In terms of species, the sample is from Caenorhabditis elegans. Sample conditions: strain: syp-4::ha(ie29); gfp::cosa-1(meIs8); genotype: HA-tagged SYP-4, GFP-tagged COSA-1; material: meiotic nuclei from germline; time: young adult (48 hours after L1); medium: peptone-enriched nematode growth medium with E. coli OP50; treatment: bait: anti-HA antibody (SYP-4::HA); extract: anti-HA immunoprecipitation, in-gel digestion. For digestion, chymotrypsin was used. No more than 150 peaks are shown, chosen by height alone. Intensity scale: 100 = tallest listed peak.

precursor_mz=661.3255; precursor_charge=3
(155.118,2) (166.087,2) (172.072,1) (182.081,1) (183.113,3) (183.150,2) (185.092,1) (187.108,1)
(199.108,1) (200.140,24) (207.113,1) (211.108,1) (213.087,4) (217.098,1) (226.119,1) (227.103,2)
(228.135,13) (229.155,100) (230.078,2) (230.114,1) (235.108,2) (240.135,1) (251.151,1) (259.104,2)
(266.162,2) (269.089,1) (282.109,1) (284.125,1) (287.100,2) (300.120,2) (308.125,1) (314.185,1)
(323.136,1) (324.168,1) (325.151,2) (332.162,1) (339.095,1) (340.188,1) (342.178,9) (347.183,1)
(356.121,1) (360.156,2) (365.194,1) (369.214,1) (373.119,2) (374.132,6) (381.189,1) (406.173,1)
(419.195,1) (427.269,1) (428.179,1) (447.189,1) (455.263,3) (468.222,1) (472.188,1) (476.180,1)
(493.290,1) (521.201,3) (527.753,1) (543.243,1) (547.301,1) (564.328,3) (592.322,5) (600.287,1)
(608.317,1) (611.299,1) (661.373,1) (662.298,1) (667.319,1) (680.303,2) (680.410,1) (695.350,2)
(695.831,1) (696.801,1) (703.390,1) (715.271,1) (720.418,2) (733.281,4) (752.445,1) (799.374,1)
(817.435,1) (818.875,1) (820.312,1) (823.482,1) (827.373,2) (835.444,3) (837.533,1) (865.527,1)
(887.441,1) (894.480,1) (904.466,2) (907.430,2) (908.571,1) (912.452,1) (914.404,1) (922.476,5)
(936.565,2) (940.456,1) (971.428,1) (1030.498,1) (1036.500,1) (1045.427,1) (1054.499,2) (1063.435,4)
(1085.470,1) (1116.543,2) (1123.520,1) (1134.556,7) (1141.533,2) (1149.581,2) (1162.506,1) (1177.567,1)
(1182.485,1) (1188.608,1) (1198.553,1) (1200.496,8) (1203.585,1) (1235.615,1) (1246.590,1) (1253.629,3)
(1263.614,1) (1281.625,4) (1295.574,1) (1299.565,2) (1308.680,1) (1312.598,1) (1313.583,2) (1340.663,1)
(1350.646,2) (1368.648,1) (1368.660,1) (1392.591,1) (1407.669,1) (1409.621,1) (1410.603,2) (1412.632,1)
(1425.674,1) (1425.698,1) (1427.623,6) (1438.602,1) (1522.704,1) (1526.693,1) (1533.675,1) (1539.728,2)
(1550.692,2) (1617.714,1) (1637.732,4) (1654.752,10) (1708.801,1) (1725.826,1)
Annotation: 229.155: y2, 695.831: y13^2+, 228.135: b2, 342.178: b3, 455.263: b4, 592.322: b5, 720.418: b6, 835.444: b7, 922.476: b8, 1134.556: b10, 1281.625: b11, 1368.660: b12, 1425.674: b13, 1539.728: b14, 1654.752: b15, 211.108: b2-NH3, 324.168: b3-H2O, 325.151: b3-NH3, 703.390: b6-NH3, 817.435: b7-H2O, 904.466: b8-H2O, 1116.543: b10-H2O, 1263.614: b11-H2O, 1350.646: b12-H2O, 1407.669: b13-H2O, 1522.704: b14-NH3, 1637.732: b15-NH3, 818.875: b15-H2O^2+, 200.140: a2, 314.185: a3, 427.269: a4, 564.328: a5, 894.480: a8, 1253.629: a11, 1340.663: a12, 172.072: int(GN), 185.092: int(SP), 207.113: int(FS-CO), 213.087: int(PD), 217.098: int(FS-H2O), 230.078: int(ND), 235.108: int(FS), 251.151: int(LH), 259.104: int(SGN), 266.162: int(HK), 282.109: int(DSP-H2O), 287.100: int(GND), 300.120: int(DSP), 360.156: int(PDF), 365.194: int(NLH), 374.132: int(SGND), 381.189: int(HKD), 406.173: int(FSGN), 447.189: int(SPDF), 468.222: int(HKDS), 493.290: int(NLHK)
Assignment: NINLHKDSPDFSGNDVPL (prob. 99%)
Mods: none
Molecular formula: C86H132N24O30
Calculated monoisotopic mass: 1980.9541 Da
Precursor mass error: +0.3 ppm
Explained intensity: 70%
Protein's organism: Caenorhabditis elegans
Observed mass: 1980.955 Da